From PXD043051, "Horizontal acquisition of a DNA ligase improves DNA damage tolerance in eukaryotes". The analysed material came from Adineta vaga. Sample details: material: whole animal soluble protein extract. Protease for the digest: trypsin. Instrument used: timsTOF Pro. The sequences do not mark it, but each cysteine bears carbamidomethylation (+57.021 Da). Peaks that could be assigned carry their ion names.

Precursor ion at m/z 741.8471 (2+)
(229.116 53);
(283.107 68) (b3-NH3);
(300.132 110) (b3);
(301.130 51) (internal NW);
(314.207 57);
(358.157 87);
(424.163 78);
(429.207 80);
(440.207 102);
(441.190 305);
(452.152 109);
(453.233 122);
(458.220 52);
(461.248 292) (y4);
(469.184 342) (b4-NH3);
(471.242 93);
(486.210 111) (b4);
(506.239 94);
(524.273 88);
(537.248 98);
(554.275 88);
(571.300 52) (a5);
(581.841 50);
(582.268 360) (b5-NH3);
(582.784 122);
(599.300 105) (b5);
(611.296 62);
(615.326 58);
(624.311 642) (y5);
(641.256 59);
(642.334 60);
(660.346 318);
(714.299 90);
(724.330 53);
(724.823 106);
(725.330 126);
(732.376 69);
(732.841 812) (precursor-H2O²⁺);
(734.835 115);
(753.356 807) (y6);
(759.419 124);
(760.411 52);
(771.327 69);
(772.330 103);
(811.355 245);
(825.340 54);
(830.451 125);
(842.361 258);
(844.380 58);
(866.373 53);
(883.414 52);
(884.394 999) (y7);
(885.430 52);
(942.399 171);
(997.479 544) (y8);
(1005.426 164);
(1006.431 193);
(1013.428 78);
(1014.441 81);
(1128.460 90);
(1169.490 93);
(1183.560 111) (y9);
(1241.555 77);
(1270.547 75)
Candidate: QGNWLMEYTANR, 99%
Modified residues: none
Theoretical neutral mass: 1481.6721 Da
Neutral mass: 1481.680 Da
Order not fixed by the main ion series: Q1-N3, T9-R12